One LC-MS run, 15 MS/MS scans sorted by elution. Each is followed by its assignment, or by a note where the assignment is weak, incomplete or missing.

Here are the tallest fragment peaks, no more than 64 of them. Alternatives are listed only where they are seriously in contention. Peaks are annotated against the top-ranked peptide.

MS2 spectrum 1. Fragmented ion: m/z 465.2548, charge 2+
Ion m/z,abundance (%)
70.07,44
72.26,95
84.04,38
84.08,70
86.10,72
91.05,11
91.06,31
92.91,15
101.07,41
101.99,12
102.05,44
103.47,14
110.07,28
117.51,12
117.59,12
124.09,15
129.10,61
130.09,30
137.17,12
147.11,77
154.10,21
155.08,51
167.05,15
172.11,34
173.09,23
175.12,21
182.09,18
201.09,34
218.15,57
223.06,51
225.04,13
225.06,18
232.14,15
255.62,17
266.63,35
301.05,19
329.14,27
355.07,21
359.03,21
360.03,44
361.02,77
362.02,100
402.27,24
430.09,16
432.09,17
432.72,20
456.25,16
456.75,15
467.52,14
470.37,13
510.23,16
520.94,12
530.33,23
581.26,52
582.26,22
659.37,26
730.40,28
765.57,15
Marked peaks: y1 (147.11); y2 (218.15); y4 (402.27); y5 (530.33); y6 (659.37); y7 (730.40); y1-H2O (129.10); y1-NH3 (130.09); b2-H2O (182.09); b5-H2O (510.23); b6-H2O (581.26); a1 (101.07); a2 (172.11); precursor-H2O++ (456.25); internal AEQ (329.14); immonium E-H2O (84.04); immonium K-NH3 (84.08); immonium L/I (86.10); immonium E (102.05)
Possible sequences:
1. QAAEQALAK - 99%
PTMs: none; Intensity explained: 42%; Bonds covered: 6 of 8; Residues whose order the peaks leave open: Q1-A2, A6-L7

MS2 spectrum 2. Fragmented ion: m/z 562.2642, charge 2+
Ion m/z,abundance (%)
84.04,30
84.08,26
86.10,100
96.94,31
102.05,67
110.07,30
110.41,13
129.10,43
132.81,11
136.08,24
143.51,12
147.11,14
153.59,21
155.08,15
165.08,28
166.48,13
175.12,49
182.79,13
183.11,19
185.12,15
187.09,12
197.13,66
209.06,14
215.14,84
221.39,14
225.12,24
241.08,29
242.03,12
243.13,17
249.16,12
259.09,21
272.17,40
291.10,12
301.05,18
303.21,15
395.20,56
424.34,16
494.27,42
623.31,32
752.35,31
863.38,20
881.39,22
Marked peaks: y1 (175.12); y3 (395.20); y4 (494.27); y5 (623.31); y6 (752.35); y7 (881.39); b2 (243.13); y7-H2O (863.38); b2-H2O (225.12); a1 (102.05); a2 (215.14); internal EE-H2O (241.08); internal EE (259.09); immonium E-H2O (84.04); immonium L/I (86.10); immonium Y (136.08)
Possible sequences:
1. ELEEEVGYR - 99%
PTMs: none; Intensity explained: 55%; Bonds covered: 6 of 8; Residues whose order the peaks leave open: E1-L2, G7-Y8

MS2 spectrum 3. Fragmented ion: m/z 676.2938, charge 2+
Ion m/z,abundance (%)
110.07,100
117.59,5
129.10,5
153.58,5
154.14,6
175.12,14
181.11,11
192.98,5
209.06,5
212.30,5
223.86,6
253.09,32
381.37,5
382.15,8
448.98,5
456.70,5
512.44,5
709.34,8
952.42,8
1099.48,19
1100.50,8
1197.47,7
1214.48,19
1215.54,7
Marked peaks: y1 (175.12); y6 (709.34); y8 (952.42); y9 (1099.48); b2 (253.09); y10-NH3 (1197.47); b3-H2O (382.15); immonium H (110.07)
Possible sequences:
1. HDFNEAFC[Carbamidomethyl]GVR - 90%
PTMs: carbamidomethylation on C8; Intensity explained: 65%; Bonds covered: 4 of 10; Residues whose order the peaks leave open: H1-D2, N4-E5, A6-V10

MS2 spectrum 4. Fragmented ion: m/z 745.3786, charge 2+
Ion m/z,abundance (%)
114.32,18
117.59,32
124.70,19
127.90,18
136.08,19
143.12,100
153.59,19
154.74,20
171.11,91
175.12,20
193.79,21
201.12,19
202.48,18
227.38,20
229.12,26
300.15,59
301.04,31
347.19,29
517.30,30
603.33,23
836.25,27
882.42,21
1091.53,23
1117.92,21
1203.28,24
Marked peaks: y3 (347.19); y5 (517.30); y10 (1091.53); b2 (171.11); b3 (300.15); a2 (143.12); internal VE-CO (201.12); internal VE (229.12)
Possible sequences:
1. AVEVQTDVMAVAEK - 90%
PTMs: none; Intensity explained: 50%; Bonds covered: 5 of 13; Residues whose order the peaks leave open: A1-V2, Q5-M9, A10-V11, A12-K14

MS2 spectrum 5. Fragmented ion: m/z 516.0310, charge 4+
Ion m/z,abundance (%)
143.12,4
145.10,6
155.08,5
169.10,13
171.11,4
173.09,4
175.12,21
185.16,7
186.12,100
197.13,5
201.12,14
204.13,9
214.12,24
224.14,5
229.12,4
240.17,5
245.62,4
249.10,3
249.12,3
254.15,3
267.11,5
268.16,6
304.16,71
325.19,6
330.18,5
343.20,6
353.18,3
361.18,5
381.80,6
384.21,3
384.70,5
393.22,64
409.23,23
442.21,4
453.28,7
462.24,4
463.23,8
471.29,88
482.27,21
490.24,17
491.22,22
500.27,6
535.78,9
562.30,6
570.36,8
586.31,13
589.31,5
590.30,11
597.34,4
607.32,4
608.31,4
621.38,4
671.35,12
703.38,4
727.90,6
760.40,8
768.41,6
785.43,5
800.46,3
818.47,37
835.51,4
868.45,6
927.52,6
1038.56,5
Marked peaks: y1 (175.12); y2 (304.16); y6 (785.43); y6++ (393.22); y8++ (500.27); y9++ (535.78); y10++ (586.31); y12++ (671.35); y13++ (727.90); b5 (607.32); y6-NH3 (768.41); y6-H2O++ (384.21); y6-NH3++ (384.70); y7-NH3++ (442.21); b2-H2O (224.14); b3-H2O (353.18); b4-H2O (490.24); b4-NH3 (491.22); b4-H2O++ (245.62); b5-H2O (589.31); b5-NH3 (590.30); b6-NH3 (703.38); b7-NH3 (760.40); a3 (343.20); internal DPIR (482.27)
Possible sequences:
1. QLEHVIGLTAVDPIRDER - 90%
PTMs: none; Intensity explained: 42%; Bonds covered: 8 of 17; Residues whose order the peaks leave open: Q1-V5, G7-L8, V11-D12, P13-D16
Probable second peptide in the scan: NVFTVPGIGK/2 at m/z 516.30, with y2 (204.13); b2 (214.12); b3 (361.18); y5 (471.29); y6 (570.36); y8 (818.47)

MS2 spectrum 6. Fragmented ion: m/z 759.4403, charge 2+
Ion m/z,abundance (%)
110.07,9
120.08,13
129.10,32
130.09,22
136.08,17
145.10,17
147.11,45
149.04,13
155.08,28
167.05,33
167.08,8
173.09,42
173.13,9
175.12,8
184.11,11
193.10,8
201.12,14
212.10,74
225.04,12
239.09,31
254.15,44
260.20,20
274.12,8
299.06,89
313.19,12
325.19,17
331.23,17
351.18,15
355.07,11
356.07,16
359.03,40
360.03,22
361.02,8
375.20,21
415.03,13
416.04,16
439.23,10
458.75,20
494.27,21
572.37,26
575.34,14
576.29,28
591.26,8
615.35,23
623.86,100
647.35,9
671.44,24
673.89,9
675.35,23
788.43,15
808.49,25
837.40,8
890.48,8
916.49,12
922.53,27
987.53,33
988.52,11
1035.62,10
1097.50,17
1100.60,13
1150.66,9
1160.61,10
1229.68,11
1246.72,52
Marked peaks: y1 (147.11); y2 (260.20); y3 (331.23); y5 (572.37); y6 (671.44); y7 (808.49); y8 (922.53); y9 (1035.62); y10++ (575.34); y11 (1246.72); y11++ (623.86); b2 (173.09); y1-H2O (129.10); y1-NH3 (130.09); y11-NH3 (1229.68); y11-NH3++ (615.35); b2-H2O (155.08); b3-H2O (254.15); a2 (145.10); internal LQA (313.19); internal PNI (325.19); internal NHV (351.18); internal PNIN (439.23); internal PNINH (576.29); internal PNINHV (675.35); immonium H (110.07)
Possible sequences:
1. ATVPNINHVLQALK - 99%
PTMs: none; Intensity explained: 50%; Bonds covered: 11 of 13; Residues whose order the peaks leave open: A1-T2, L10-Q11

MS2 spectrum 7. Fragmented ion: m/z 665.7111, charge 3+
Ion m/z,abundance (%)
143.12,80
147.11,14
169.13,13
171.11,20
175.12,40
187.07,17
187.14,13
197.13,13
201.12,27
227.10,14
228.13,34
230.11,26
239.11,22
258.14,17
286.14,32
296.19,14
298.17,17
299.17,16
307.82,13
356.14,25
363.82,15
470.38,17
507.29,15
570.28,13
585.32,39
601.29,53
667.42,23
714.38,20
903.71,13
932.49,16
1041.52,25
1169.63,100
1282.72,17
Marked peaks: y1 (147.11); y6 (667.42); y10 (1169.63); y10++ (585.32); y11 (1282.72); b2 (171.11); b3 (228.13); b4 (299.17); a2 (143.12); internal PV-CO (169.13); internal PV (197.13); internal TV (201.12); internal PE (227.10); internal GAT (230.11); internal PEE (356.14)
Possible sequences:
1. AVGATLTVIPEEFPARPVK - 90%
PTMs: none; Intensity explained: 55%; Bonds covered: 7 of 18; Residues whose order the peaks leave open: A1-V2, T5-V8, P10-F13, P14-V18

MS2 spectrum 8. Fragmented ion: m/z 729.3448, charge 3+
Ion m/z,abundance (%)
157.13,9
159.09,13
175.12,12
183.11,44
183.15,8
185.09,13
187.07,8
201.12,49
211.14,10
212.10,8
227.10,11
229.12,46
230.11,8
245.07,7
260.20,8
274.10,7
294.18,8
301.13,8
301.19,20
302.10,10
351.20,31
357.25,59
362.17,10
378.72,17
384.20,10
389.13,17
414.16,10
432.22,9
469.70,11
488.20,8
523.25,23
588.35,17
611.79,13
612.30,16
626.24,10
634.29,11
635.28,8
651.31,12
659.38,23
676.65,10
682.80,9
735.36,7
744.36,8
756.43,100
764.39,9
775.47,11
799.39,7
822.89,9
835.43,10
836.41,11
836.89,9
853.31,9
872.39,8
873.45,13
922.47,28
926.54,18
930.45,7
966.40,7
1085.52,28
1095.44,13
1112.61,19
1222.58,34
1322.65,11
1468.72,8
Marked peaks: y2 (260.20); y3 (357.25); y7 (775.47); b6 (853.31); b7 (966.40); b8 (1095.44)
Possible sequences:
1. YDEREC[Carbamidomethyl]LEQGMTFAVPLK - 90%
PTMs: carbamidomethylation on C6; Intensity explained: 10%; Bonds covered: 6 of 17; Residues whose order the peaks leave open: Y1-C6, Q9-M11, T12-V15, L17-K18
Probable second peptide in the scan: QTSDQTVLQDHEIGHIWGIPAGTLAAR/4 at m/z 729.37, with y1 (175.12); b2 (230.11); y6 (588.35); y7 (659.38); y8 (756.43); y10 (926.54); y11 (1112.61)

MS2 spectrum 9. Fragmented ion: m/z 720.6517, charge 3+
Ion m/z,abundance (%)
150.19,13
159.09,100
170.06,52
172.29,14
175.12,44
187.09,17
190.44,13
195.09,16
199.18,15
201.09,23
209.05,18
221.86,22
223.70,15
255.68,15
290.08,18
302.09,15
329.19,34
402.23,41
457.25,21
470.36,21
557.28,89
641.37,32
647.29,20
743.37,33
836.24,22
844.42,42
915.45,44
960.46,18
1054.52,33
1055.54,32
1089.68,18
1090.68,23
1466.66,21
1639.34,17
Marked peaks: y1 (175.12); y3 (329.19); y5 (557.28); y6 (743.37); y7 (844.42); y8 (915.45); y13 (1466.66); internal EA (201.09); internal C[Carbamidomethyl]E (290.08); internal DEG (302.09); immonium W (159.09)
Possible sequences:
1. WC[Carbamidomethyl]EAFLDEGHATWPMPGR - 90%
PTMs: carbamidomethylation on C2; Intensity explained: 48%; Bonds covered: 7 of 17; Residues whose order the peaks leave open: W1-F5, L6-H10, P14-M15, P16-G17
Probable second peptide in the scan: HGFSAFLAEFPNSDLAPNAR/3 at m/z 721.02, with b2 (195.09); y4 (457.25); y6 (641.37); b6 (647.29); b9 (960.46)

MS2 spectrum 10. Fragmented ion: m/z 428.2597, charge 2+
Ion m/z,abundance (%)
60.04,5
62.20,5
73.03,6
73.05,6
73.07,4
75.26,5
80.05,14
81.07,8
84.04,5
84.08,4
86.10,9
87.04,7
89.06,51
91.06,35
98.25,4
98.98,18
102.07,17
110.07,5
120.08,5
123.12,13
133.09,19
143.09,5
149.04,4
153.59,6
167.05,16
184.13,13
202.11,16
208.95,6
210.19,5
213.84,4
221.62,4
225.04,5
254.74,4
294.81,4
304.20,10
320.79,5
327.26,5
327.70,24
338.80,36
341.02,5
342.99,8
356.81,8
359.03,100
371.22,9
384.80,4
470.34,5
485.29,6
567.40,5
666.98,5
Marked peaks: b5 (485.29); immonium L/I (86.10)
Possible sequences:
1. LRTGGPVR - 60%

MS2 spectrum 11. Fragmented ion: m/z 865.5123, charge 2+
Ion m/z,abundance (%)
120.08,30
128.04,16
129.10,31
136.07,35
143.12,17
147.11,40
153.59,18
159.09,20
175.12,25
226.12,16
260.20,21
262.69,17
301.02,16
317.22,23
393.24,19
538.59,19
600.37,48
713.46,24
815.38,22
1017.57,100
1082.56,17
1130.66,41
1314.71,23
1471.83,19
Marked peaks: y1 (147.11); y2 (260.20); y3 (317.22); y6 (600.37); y7 (713.46); b9 (1017.57); b10 (1130.66); y1-H2O (129.10); immonium F (120.08)
Possible sequences:
1. RSLVFSLVDLPSVGIK - 90%
PTMs: none; Intensity explained: 54%; Bonds covered: 5 of 15; Residues whose order the peaks leave open: R1-D9, P11-V13

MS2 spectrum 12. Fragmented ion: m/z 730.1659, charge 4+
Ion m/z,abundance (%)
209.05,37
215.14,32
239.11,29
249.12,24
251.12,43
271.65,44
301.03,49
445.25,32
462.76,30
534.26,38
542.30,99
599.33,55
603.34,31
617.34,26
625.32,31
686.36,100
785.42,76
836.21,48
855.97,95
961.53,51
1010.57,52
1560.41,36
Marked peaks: y5 (445.25); y6 (542.30); y6++ (271.65); y7 (599.33); y8 (686.36); y9 (785.42); b16++ (855.97); b17+++ (603.34); b19++ (1010.57)
Possible sequences:
1. LRPVLM[Oxidation]TSAATVFGHLPLVLVSGPGAAAR - 90%
PTMs: oxidation on M6; Intensity explained: 55%; Bonds covered: 8 of 28; Residues whose order the peaks leave open: L1-L16, L18-V19, G25-R29

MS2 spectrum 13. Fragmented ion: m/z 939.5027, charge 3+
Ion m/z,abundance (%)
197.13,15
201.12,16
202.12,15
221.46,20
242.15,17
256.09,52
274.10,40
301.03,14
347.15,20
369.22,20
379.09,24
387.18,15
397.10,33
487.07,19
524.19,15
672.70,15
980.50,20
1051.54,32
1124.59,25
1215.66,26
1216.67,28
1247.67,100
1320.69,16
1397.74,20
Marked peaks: y8 (980.50); y9 (1051.54); y11 (1247.67); y23++ (1215.66); b3 (274.10); b4 (387.18); b3-H2O (256.09); internal PV (197.13); internal AGL (242.15)
Possible sequences:
1. DSAIALDLAAHAGLHLPVAQATLTQYR - 60%

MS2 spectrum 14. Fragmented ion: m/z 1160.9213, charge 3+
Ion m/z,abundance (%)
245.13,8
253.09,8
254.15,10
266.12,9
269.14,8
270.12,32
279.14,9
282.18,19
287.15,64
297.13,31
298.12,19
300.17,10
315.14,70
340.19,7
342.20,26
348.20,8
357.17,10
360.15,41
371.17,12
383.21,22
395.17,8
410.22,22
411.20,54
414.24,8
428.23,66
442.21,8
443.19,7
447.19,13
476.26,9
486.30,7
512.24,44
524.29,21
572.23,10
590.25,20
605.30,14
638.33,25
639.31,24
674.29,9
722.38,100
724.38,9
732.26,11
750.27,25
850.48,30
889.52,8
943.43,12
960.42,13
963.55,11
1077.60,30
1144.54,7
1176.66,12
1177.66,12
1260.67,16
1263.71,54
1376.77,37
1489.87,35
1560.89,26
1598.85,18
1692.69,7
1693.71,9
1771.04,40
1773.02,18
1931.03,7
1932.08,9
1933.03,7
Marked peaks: y4 (512.24); y6 (722.38); y7 (850.48); y8 (963.55); y9 (1077.60); y10 (1176.66); y11 (1263.71); y12 (1376.77); y13 (1489.87); y14 (1560.89); y16 (1771.04); y22++ (1260.67); b2 (315.14); b3 (428.23); y3-H2O (357.17); b2-H2O (297.13); b2-NH3 (298.12); b3-H2O (410.22); b3-NH3 (411.20); b4-NH3 (524.29); b5-H2O (638.33); b5-NH3 (639.31); b8-H2O (943.43); b14-H2O (1692.69); b14-NH3 (1693.71); a2 (287.15); internal PF (245.13); internal HQ (266.12); internal PIA (282.18); internal WI (300.17); internal IID (342.20); internal PIH (348.20); internal IDM (360.15); internal C[Carbamidomethyl]PI (371.17); internal HQE (395.17); internal C[Carbamidomethyl]PIA (442.21); internal IDMS (447.19); internal PIHQ (476.26); internal PFDTE (590.25); internal PIHQE (605.30); internal PFDTEC[Carbamidomethyl] (750.27); y10 iso1 (1177.66)
Possible sequences:
1. QWIIDMSSPFDTEC[Carbamidomethyl]PIALLSVNLKPIHQEV - 90%
PTMs: carbamidomethylation on C14; Intensity explained: 82%; Bonds covered: 14 of 29; Residues whose order the peaks leave open: Q1-W2, I4-S8, P9-C14, P15-I16, P25-I26, H27-V30

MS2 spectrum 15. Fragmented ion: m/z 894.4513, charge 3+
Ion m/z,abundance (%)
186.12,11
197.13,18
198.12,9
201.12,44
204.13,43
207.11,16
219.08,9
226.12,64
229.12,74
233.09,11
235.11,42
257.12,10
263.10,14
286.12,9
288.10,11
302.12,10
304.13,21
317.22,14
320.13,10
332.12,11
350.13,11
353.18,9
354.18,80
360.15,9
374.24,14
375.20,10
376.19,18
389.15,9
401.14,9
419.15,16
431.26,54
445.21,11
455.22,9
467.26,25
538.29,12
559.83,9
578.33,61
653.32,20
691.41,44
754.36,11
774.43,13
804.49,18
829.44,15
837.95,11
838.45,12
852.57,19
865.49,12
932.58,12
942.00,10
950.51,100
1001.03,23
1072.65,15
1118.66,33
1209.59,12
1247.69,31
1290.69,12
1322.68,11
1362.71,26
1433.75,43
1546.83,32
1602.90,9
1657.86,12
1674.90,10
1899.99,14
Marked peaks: y2 (204.13); y3 (317.22); y4 (374.24); y5 (431.26); y6 (578.33); y7 (691.41); y8 (804.49); y9 (932.58); y11 (1118.66); y11++ (559.83); y12 (1247.69); y13 (1362.71); y14 (1433.75); y15 (1546.83); y16 (1674.90); y16++ (837.95); y18 (1899.99); y18++ (950.51); y19++ (1001.03); b2 (229.12); b3 (376.19); y2-H2O (186.12); y16-NH3 (1657.86); y16-NH3++ (829.44); y18-NH3++ (942.00); b4-H2O (445.21); a2 (201.12); internal PQ-CO (198.12); internal FS-CO (207.11); internal SM (219.08); internal PQ (226.12); internal MT (233.09); internal FS (235.11); internal QQ (257.12); internal DF (263.10); internal SMT-H2O (302.12); internal SMT (320.13); internal DFS-H2O (332.12); internal DFS (350.13); internal PQQ (354.18); internal IFGG (375.20); internal TPQQ (455.22); internal PQQL (467.26); internal PQQLAD (653.32); y16++ iso1 (838.45)
Possible sequences:
1. LDFSSMTPQQLADEGEKIIFGGIGK - 99%
PTMs: none; Intensity explained: 83%; Bonds covered: 18 of 24; Residues whose order the peaks leave open: L1-D2, S4-M6, P8-Q9, G15-E16, G24-K25

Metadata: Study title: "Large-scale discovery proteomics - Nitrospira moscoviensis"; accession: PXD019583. The sample comes from Nitrospira moscoviensis. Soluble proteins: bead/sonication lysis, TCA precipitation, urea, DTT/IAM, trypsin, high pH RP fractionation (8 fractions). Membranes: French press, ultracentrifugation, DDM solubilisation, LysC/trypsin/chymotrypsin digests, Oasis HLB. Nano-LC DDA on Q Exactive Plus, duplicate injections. Protein digestion was performed with trypsin.